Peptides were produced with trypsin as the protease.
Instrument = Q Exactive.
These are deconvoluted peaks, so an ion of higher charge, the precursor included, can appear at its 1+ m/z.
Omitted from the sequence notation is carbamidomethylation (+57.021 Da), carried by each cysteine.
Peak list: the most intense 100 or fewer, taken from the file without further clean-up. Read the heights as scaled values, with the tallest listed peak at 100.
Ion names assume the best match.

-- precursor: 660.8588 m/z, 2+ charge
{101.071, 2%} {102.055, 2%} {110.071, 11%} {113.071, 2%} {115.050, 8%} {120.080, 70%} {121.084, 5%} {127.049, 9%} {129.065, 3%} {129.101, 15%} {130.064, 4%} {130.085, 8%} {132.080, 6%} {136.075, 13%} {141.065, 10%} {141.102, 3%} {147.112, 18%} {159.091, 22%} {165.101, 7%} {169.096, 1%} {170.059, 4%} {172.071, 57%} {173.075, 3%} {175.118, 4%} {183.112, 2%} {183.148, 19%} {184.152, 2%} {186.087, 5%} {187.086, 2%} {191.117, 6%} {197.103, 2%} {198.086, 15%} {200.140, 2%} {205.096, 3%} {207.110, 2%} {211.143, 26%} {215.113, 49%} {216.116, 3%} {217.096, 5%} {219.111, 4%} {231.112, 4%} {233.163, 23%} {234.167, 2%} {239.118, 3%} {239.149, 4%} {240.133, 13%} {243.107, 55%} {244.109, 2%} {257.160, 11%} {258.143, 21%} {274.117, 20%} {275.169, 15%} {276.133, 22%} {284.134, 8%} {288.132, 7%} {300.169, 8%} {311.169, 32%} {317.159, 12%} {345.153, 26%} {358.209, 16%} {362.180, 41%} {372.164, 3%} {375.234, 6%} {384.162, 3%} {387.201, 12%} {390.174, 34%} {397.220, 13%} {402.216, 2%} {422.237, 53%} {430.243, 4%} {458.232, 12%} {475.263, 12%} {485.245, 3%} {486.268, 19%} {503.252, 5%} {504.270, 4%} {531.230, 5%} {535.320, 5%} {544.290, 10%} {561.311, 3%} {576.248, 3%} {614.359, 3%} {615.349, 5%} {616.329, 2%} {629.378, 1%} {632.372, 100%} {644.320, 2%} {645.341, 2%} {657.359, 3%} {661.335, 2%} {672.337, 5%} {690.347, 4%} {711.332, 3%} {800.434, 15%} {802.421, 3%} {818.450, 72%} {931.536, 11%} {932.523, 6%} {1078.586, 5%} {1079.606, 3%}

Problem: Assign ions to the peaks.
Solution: y1 147.112, y2 275.169, y3 422.237, y4 535.320, y5 632.372, y6 818.450, y7 931.536, b2 115.050, b3 172.071, b4 243.107, b5 390.174, y1-H2O 129.101, y1-NH3 130.085, y2-H2O 257.160, y2-NH3 258.143, y5-NH3 615.349, b5-H2O 372.164, b6-H2O 485.245, a4 215.113, a5 362.180, int. GA 129.065, int. PI-CO 183.148, int. GGA 186.087, int. AF-CO 191.117, int. PI 211.143, int. AF 219.111, int. FQ 276.133, int. IW 300.169, int. PIF 358.209, int. IWP 397.220, int. PIFQ 486.268, int. FIWP 544.290, Q immonium 101.071, F immonium 120.080, W immonium 159.091, F immonium M+1 121.084, b3 M+1 173.075, int. PI-CO M+1 184.152, a4 M+1 216.116, b4 M+1 244.109

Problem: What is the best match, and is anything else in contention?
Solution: GGGAFIWPIFQK (99%)

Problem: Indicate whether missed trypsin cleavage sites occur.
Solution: It has none.

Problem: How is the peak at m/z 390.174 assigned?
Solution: m/z 390.174 is assigned as b5, that is, the first 5 residues (GGGAF), charge 1+.